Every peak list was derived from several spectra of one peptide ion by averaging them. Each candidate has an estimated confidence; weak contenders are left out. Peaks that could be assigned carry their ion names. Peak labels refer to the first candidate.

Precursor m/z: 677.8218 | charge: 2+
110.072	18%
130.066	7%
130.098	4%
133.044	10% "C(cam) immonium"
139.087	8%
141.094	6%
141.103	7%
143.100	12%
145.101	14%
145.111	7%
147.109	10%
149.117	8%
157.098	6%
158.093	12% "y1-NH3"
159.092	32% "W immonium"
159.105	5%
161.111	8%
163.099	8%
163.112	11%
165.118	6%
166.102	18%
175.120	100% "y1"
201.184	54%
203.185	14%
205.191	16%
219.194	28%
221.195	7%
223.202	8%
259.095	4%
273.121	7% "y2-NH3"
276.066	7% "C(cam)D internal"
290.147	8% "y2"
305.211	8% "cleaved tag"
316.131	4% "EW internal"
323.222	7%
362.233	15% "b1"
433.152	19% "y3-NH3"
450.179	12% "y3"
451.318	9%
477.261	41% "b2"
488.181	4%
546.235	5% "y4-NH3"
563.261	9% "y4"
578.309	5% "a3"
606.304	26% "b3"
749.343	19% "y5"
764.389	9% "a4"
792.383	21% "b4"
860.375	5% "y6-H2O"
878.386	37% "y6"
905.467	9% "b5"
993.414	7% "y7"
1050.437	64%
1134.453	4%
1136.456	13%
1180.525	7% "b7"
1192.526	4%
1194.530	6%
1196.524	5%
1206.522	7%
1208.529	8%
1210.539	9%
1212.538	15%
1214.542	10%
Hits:
* (itraq8)-GDEWIC(cam)DR, probability 99%
Elemental formula: C50[13C]7H87N16[15N]O19S | Theoretical neutral mass: 1353.6290 Da | Matched intensity: 49% | Backbone bonds with an ion: 7 of 7

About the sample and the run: The biological source of the sample is Escherichia coli. The method of fragmentation was HCD.